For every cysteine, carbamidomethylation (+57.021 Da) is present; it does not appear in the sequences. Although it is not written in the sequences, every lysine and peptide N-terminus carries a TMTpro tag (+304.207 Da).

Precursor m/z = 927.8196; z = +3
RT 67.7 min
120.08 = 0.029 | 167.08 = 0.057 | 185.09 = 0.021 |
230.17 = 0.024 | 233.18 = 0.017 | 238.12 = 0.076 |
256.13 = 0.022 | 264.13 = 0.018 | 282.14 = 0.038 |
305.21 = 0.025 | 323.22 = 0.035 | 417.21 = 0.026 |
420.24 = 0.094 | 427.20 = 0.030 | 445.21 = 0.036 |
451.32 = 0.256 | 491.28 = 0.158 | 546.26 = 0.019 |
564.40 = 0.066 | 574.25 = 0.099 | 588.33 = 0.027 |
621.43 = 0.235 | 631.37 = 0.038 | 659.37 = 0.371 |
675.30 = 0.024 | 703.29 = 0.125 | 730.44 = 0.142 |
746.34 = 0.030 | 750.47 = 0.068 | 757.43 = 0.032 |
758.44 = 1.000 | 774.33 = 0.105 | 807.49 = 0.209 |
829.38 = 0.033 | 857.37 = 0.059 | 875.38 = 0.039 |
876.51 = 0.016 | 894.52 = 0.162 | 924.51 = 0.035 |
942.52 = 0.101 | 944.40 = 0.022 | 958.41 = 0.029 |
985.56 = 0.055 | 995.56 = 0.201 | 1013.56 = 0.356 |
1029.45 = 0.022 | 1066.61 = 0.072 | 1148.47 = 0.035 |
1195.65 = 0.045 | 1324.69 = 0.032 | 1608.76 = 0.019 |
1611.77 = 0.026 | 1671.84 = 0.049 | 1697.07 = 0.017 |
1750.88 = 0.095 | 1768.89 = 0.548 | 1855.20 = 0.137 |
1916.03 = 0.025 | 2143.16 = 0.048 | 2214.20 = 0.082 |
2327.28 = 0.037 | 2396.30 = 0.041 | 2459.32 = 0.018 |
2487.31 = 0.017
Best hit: DAPAVPSAPPSYEEATSGEGLK - 99%
Modifications: only the fixed ones
Theoretical neutral mass: 2780.4366 Da
Mass error: +0.2 ppm
Bonds covered: 17 of 21
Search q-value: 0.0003
From protein: Protein lifeguard 2 (Faim2, O88407)
Precursor neutral mass: 2780.437 Da
Order not fixed by the main ion series: P6-S7, P10-Y12, A15-T16
Labelled peaks: int PS-H2O at 167.08, int PS at 185.09, int PSA-H2O at 238.12, int PSA at 256.13, int PPS-H2O at 264.13, int PPS at 282.14, cleaved tag at 305.21, b(1) at 420.24, int PPSY at 445.21, y(1) at 451.32, b(2) at 491.28, y(2) at 564.40, int PPSYE at 574.25, b(3) at 588.33, y(3) at 621.43, a(4) at 631.37, b(4) at 659.37, int PPSYEE at 703.29, a(5) at 730.44, y(4) at 750.47, b(5) at 758.44, y(5) at 807.49, y(6)-H2O at 876.51, y(6) at 894.52, b(7)-H2O at 924.51, b(7) at 942.52, a(8) at 985.56, b(8) at 1013.56, y(8) at 1066.61, y(9) at 1195.65, y(10) at 1324.69, y(13) at 1671.84, y(14)-H2O at 1750.88, y(14) at 1768.89

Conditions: Sample: Rattus norvegicus. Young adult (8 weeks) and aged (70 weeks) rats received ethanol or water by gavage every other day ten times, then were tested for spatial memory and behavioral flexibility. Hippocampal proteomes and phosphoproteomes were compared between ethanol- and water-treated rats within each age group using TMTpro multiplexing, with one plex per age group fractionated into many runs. Sample details: material: hippocampus; time: aged (70 weeks old at start); tmt mix: ethanol gavage and water gavage rats; fraction: 15. Proteins were digested with trypsin. Instrument = Q Exactive HF.